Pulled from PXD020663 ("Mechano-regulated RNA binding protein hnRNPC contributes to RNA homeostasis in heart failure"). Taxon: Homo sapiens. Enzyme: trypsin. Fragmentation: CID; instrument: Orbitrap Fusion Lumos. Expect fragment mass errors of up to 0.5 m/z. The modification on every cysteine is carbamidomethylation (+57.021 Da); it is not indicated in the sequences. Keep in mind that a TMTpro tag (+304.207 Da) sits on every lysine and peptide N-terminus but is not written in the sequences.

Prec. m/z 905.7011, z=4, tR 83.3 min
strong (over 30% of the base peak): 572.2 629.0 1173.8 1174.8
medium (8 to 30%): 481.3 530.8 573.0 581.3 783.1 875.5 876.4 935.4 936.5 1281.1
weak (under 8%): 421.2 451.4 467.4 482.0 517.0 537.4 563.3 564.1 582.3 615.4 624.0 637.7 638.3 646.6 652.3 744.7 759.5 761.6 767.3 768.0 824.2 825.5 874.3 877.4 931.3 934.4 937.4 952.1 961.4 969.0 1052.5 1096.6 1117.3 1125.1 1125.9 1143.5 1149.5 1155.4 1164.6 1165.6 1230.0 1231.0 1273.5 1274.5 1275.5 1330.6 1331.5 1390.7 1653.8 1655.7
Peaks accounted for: 572.2 y9++, 1273.5 y10, 1096.6 y15++, 1125.1 y16++, 1173.8 y17++, 1230.0 y18++, 652.3 b3, 961.4 b6, 481.3 b6++, 530.8 b7++, 581.3 b8++, 629.0 b9-H2O++, 537.4 a2, 783.1 y17+++ or b16+++
Sequences that fit:
1. FLSN(deam)GHVTIPGQQDKDMFQETMEAMR, 99%
Theoretical neutral mass: 3618.7766 Da; Precursor mass error: -0.4 ppm; Explained intensity: 44%; Backbone bonds with an ion: 9 of 25; Species: Homo sapiens